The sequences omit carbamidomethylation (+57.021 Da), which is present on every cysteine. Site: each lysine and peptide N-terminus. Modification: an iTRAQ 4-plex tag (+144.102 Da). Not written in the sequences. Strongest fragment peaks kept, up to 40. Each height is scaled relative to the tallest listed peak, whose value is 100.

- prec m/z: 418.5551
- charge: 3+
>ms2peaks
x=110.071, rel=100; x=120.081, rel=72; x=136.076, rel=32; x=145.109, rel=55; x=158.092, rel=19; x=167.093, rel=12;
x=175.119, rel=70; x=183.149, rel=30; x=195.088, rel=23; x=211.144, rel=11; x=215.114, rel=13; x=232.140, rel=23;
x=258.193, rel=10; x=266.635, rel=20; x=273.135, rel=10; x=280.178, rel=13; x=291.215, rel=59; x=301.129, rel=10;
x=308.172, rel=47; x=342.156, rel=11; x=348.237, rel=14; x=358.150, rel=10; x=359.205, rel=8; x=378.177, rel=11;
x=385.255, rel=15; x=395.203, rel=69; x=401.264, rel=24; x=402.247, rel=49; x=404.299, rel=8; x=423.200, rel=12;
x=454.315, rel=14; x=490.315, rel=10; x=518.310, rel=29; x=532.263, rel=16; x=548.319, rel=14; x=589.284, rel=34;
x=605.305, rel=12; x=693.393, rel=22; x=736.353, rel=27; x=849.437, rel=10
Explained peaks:
175.119  y1 +R
232.140  y2 +G
395.203  y3 +Y
532.263  y4 +H
266.635  y4++
589.284  y5 +G
736.353  y6 +F
849.437  y7 +L
308.172  b1 +Y
518.310  b3 +PL
158.092  y1-NH3
215.114  y2-NH3
378.177  y3-NH3
280.178  a1
490.315  a3
167.093  internal GH-CO
183.149  internal PL-CO
195.088  internal GH
211.144  internal PL
273.135  internal HY-CO
301.129  internal HY
342.156  internal FGH
358.150  internal GHY
110.071  imm. H
120.081  imm. F
136.076  imm. Y
145.109  tag ion
First choice: YPLFGHYGR
Posterior probability: 99%
Precursor mass error: -3.2 ppm; Matched intensity: 75%; Backbone bonds with an ion: 8 of 8; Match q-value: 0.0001; Taxon: Mus musculus; Measured neutral mass: 1252.643 Da; Specificity: one end was not made by the enzyme

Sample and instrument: Derived from Mus musculus. Conditions of this sample: material: sperm; itraq mix: Cmtm4 knockout and wild type. Enzyme used for proteolysis: trypsin. The experiment used Q Exactive as its mass spectrometer.